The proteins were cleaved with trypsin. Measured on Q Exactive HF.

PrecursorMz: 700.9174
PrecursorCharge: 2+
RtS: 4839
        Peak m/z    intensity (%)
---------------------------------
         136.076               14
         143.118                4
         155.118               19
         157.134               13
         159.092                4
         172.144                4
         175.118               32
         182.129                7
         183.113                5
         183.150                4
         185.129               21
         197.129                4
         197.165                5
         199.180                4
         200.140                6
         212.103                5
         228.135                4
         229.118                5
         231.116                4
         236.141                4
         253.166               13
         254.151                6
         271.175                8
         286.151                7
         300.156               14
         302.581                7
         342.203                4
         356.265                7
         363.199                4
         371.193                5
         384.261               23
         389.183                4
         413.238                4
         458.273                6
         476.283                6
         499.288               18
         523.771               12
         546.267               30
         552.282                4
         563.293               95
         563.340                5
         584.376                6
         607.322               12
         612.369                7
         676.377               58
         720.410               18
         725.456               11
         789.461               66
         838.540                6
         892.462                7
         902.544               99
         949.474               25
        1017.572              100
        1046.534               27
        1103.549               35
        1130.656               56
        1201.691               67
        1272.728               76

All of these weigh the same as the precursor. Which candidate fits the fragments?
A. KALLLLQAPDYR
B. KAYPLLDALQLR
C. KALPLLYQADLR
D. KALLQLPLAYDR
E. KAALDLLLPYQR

KAALDLLLPYQR (E).

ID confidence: 0.99
Ion assignments:
136.076,imm Y
172.144,a2
175.118,y1
182.129,b2-18
183.113,b2-17
200.140,b2
229.118,internal LD
253.166,b3-18
254.151,b3-17
271.175,b3
286.151,y2-17
300.156,internal ALD
342.203,internal LDL
356.265,a4
371.193,internal AALD
384.261,b4
389.183,internal PYQ
413.238,internal ALDL
499.288,b5
546.267,y4-17
563.293,y4
584.376,a6
612.369,b6
676.377,y5
725.456,b7
789.461,y6
838.540,b8
902.544,y7
1017.572,y8
1130.656,y9
1201.691,y10
1272.728,y11
Probably co-isolated: IALGPGGDLMLTSR, charge 2, m/z 700.88; its peaks: b2 185.129, y3 363.199, y4 476.283, y5 607.322, y6 720.410, y9 949.474, y10 1046.534, y11 1103.549